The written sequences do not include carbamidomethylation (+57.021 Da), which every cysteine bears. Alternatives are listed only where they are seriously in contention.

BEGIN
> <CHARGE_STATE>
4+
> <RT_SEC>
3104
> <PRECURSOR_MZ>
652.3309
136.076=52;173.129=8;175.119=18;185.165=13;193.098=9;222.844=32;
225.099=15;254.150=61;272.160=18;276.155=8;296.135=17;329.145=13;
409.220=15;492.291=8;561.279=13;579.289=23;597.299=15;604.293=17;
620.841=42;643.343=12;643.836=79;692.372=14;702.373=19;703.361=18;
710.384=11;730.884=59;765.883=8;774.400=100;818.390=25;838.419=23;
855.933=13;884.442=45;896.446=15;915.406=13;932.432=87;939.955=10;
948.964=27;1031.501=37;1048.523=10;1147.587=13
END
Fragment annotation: 175.119 [y1 +R]; 492.291 [y8^2]; 620.841 [y11^2 +GAE]; 702.373 [y12^2 +Y]; 730.884 [y13^2 +G]; 774.400 [y14^2 +S]; 855.933 [y15^2 +Y]; 884.442 [y16^2 +G]; 948.964 [y17^2 +E]; 225.099 [b2 +SH]; 296.135 [b3 +A]; 409.220 [b4 +L]; 597.299 [b6 +ST]; 710.384 [b7 +I]; 896.446 [b9 +EG]; 765.883 [y14-NH3^2]; 939.955 [y17-H2O^2]; 579.289 [b6-H2O]; 692.372 [b7-H2O]; 254.150 [int ALS-H2O]; 272.160 [int ALS]; 329.145 [int AEQ]; 136.076 [imm Y]
Shortlist:
1. SHALSTIEGYSGYGAEQGEKPLRR (secure, 99%)
Mods: none; Elemental formula: C112H176N34O38; Theoretical neutral mass: 2605.2885 Da; Matched intensity: 60%; Cleavages seen: 13 of 23; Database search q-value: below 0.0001; Protein match: Aminotransferase class I/classII large domain-containing protein (KK1_000696, A0A151SIA9); Protein positions: 126-149

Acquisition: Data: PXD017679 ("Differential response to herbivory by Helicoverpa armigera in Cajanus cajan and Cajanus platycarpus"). The sample was sourced from Cajanus cajan. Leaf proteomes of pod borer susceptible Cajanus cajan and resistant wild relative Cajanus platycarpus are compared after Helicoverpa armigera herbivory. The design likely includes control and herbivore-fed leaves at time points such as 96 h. Sample details: material: leaf. Digestion protease: trypsin. The instrument used was Q Exactive HF.